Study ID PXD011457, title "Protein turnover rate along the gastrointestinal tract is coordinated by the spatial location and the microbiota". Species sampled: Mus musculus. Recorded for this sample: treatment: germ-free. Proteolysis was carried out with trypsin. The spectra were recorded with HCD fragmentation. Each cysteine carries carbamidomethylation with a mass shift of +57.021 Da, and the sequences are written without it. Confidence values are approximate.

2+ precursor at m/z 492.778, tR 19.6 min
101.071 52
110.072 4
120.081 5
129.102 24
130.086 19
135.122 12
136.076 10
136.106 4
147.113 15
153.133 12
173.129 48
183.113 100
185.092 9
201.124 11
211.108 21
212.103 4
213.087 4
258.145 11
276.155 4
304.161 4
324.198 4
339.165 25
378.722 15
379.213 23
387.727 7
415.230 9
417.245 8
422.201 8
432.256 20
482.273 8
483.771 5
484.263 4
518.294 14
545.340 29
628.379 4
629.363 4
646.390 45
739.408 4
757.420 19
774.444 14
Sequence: [Gln->pyro-Glu]-QVQTLREK (0.99)
PTMs: cyclisation to pyroglutamate on the N-terminus
Formula: C42H73N13O14
Calculated monoisotopic mass: 983.5400 Da
Peak annotations: immonium Q at 101.071, y1-H2O at 129.102, y1-NH3 at 130.086, y1 at 147.113, a2 at 183.113, b2 at 211.108, y2-H2O at 258.145, y2 at 276.155, b3 at 339.165, y6-H2O²⁺ at 378.722, y6-NH3²⁺ at 379.213, y6²⁺ at 387.727, y3-NH3 at 415.230, b4-H2O at 422.201, y3 at 432.256, prec-H2O²⁺ at 483.771, prec-NH3²⁺ at 484.263, y4 at 545.340, y5-H2O at 628.379, y5-NH3 at 629.363, y5 at 646.390, y6-NH3 at 757.420, y6 at 774.444